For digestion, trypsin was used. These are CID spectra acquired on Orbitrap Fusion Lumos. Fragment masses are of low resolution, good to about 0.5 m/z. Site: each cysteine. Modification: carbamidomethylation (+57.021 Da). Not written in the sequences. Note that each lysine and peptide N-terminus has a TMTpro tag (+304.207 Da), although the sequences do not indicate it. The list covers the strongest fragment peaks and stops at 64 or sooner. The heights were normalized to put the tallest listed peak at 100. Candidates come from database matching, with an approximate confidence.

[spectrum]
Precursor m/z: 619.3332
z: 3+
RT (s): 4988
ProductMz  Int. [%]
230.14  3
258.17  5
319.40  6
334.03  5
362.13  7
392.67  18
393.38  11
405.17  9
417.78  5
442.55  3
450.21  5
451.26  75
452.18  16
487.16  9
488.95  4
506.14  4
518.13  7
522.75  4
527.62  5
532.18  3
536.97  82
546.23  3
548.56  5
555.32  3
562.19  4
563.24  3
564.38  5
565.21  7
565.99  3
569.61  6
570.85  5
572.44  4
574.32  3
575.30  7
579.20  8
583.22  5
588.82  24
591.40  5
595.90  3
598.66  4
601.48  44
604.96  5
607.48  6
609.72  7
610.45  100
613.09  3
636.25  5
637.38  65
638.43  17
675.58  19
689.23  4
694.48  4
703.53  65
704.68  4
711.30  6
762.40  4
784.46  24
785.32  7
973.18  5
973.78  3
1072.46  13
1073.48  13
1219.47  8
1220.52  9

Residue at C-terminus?
K = lysine.

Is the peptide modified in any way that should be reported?
Modifications to report: none.

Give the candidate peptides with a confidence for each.
YFDDQVFWK
P(correct): 99%

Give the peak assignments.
[(392.67, "y3(2+)"), (451.26, "y1"), (452.18, "y1+i"), (487.16, "b5(2+)"), (536.97, "b6(2+)"), (601.48, "b7-H2O(2+)"), (610.45, "b7(2+)"), (637.38, "y2"), (638.43, "y2+i"), (703.53, "b8(2+)"), (784.46, "y3"), (785.32, "y3+i"), (1072.46, "b6"), (1219.47, "b7")]